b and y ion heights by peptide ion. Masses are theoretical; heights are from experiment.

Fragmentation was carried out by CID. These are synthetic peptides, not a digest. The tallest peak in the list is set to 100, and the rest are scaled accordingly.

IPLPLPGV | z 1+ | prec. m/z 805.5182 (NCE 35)
272.160 100 "y3",
324.228 17 "b3",
385.245 4 "y4",
421.281 37 "b4",
482.297 84 "y5",
534.365 99 "b5",
595.381 28 "y6",
631.418 3 "b6",
688.439 16 "b7",
692.434 17 "y7"

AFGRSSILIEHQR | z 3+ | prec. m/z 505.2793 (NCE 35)
175.119 6 "y1",
216.621 1 "b4++",
219.113 2 "b2",
220.622 16 "y3++",
276.134 14 "b3",
285.143 4 "y4++",
303.178 22 "y2",
341.685 33 "y5++",
360.195 4 "b7++",
398.227 31 "y6++",
416.737 17 "b8++",
432.235 4 "b4",
440.236 53 "y3",
454.769 4 "y7++",
473.279 16 "b9++",
498.285 2 "y8++",
519.267 1 "b5",
537.801 3 "b10++",
541.801 4 "y9++",
569.279 100 "y4",
606.299 29 "b6",
619.852 2 "y10++",
648.363 43 "y11++",
670.359 21 "b12++",
682.363 72 "y5",
719.383 58 "b7",
721.897 12 "y12++",
795.447 15 "y6",
832.468 61 "b8",
945.552 12 "b9",
1074.594 10 "b10"

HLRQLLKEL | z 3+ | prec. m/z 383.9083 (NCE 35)
132.102 25 "y1",
195.123 7 "y3++",
204.129 11 "b3++",
251.150 18 "b2",
261.145 7 "y2",
268.159 11 "b4++",
324.701 25 "b5++",
372.237 18 "y6++",
389.239 4 "y3",
445.290 100 "b7++",
450.287 21 "y7++",
502.324 11 "y4",
506.829 61 "y8++",
509.811 82 "b8++",
648.394 7 "b5",
761.478 25 "b6"

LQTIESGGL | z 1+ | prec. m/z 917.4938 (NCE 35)
333.177 9 "y4",
343.198 16 "b3",
456.282 20 "b4",
462.219 44 "y5",
575.304 37 "y6",
585.324 56 "b5",
672.356 36 "b6",
676.351 100 "y7",
729.378 55 "b7",
786.399 86 "b8",
804.410 12 "y8"

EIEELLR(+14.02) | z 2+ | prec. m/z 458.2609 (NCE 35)
189.135 58 "y1",
243.134 9 "b2",
302.219 100 "y2",
337.198 31 "y5++",
372.177 7 "b3",
393.740 3 "y6++",
415.303 74 "y3",
501.219 3 "b4",
544.345 48 "y4",
614.303 3 "b5",
673.388 29 "y5",
727.387 4 "b6"

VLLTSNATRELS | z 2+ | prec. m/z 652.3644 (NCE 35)
213.160 2 "b2",
219.134 2 "y2",
326.244 2 "b3",
348.177 2 "y3",
427.292 2 "b4",
478.780 4 "b9++",
504.278 3 "y4",
514.324 2 "b5",
543.301 100 "b10++",
546.288 4 "y10++",
599.843 74 "b11++",
602.830 3 "y11++",
605.325 4 "y5",
628.366 2 "b6",
676.362 2 "y6",
699.404 2 "b7",
790.405 3 "y7",
800.451 1 "b8",
877.437 4 "y8",
956.552 9 "b9",
978.485 6 "y9",
1085.595 40 "b10",
1091.569 4 "y10"

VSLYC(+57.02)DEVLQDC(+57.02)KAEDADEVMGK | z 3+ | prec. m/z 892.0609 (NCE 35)
282.147 4 "y5++",
335.175 2 "y3",
434.243 2 "y4",
463.255 2 "b4",
563.286 4 "y5",
596.779 4 "y11++",
676.795 8 "y12++",
678.313 4 "y6",
734.308 19 "y13++",
738.313 5 "b6",
749.350 9 "y7",
798.337 15 "y14++",
805.863 3 "b13++",
841.382 4 "b14++",
854.879 18 "y15++",
864.377 11 "y8",
867.355 4 "b7",
904.414 9 "y16++",
905.903 3 "b15++",
963.416 5 "b16++",
966.424 4 "b8",
968.935 15 "y17++",
993.419 7 "y9",
1026.448 35 "y18++",
1056.448 4 "b18++",
1064.456 7 "y10",
1079.508 5 "b9",
1106.464 100 "y19++",
1170.504 2 "b20++",
1187.995 97 "y20++",
1192.551 1 "y11",
1207.566 5 "b10",
1236.024 2 "b21++",
1244.537 31 "y21++",
1288.053 19 "y22++",
1322.593 3 "b11",
1352.582 2 "y12"

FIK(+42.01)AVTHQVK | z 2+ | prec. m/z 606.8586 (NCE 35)
246.181 4 "y2",
261.160 10 "b2",
301.189 1 "b5++",
356.211 7 "y6++",
374.240 8 "y3",
391.730 2 "y7++",
420.242 1 "b7++",
431.265 49 "b3",
476.782 100 "y8++",
484.272 12 "b8++",
502.302 18 "b4",
511.299 19 "y4",
533.324 20 "y9++",
533.806 12 "b9++",
612.346 13 "y5",
702.419 6 "b6",
711.415 38 "y6",
782.452 89 "y7",
839.477 11 "b7",
952.557 57 "y8",
967.536 16 "b8",
1065.641 4 "y9",
1066.604 34 "b9"

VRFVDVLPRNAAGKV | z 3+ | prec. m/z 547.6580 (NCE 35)
246.181 3 "y2",
256.177 1 "b2",
303.203 3 "y3",
358.708 3 "b6++",
406.741 15 "y8++",
415.250 9 "b7++",
445.277 3 "y5",
463.777 19 "b8++",
502.314 6 "b4",
512.817 91 "y10++",
541.827 9 "b9++",
598.849 4 "b10++",
617.341 100 "b5",
619.864 4 "y12++",
634.367 15 "b11++",
669.886 56 "b12++",
693.399 6 "y13++",
698.396 98 "b13++",
715.421 3 "y7",
716.409 28 "b6",
762.444 93 "b14++",
771.449 19 "y14++",
812.474 15 "y8",
829.493 10 "b7"

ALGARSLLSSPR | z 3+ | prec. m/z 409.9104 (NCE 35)
185.128 12 "b2",
272.172 1 "y2",
280.164 2 "y5++",
335.206 5 "b7++",
359.204 2 "y3",
391.748 11 "b8++",
435.264 1 "b9++",
446.236 10 "y4",
493.791 1 "y9++",
522.301 100 "y10++",
527.306 1 "b11++",
559.320 4 "y5",
578.844 1 "y11++",
669.404 4 "b7"

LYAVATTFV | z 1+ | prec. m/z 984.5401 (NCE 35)
348.192 4 "b3",
447.260 3 "b4",
467.250 3 "y4",
518.297 13 "b5",
538.287 10 "y5",
619.345 15 "b6",
637.356 10 "y6",
708.393 6 "y7",
720.393 30 "b7",
867.461 100 "b8"

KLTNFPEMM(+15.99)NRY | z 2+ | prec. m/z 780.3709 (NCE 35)
242.186 3 "b2",
338.182 4 "y2",
343.234 4 "b3",
351.203 2 "b6++",
415.724 1 "b7++",
430.175 1 "y6++",
452.225 7 "y3",
457.277 2 "b4",
481.244 4 "b8++",
552.236 6 "y8++",
554.762 9 "b9++",
599.261 61 "y4",
604.345 18 "b5",
609.258 1 "y9++",
611.783 2 "b10++",
659.781 6 "y10++",
689.834 44 "b11++",
701.398 4 "b6",
716.323 20 "y11++",
730.301 16 "y5",
830.441 11 "b7",
859.344 4 "y6",
956.396 100 "y7",
961.481 2 "b8",
1103.465 24 "y8",
1108.517 2 "b9",
1217.508 12 "y9",
1222.559 3 "b10",
1318.555 29 "y10",
1431.640 11 "y11"

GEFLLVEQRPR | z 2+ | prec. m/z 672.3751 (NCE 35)
272.172 22 "y2",
334.140 34 "b3",
343.191 1 "y5++",
392.725 6 "y6++",
428.273 5 "y3",
447.224 20 "b4",
449.267 9 "y7++",
505.809 12 "y8++",
556.331 88 "y4",
560.308 16 "b5",
579.343 100 "y9++",
643.864 6 "y10++",
659.376 8 "b6",
685.374 14 "y5",
784.442 25 "y6",
788.419 11 "b7",
897.526 16 "y7",
916.477 1 "b8",
1010.611 3 "y8",
1072.579 27 "b9",
1169.631 4 "b10"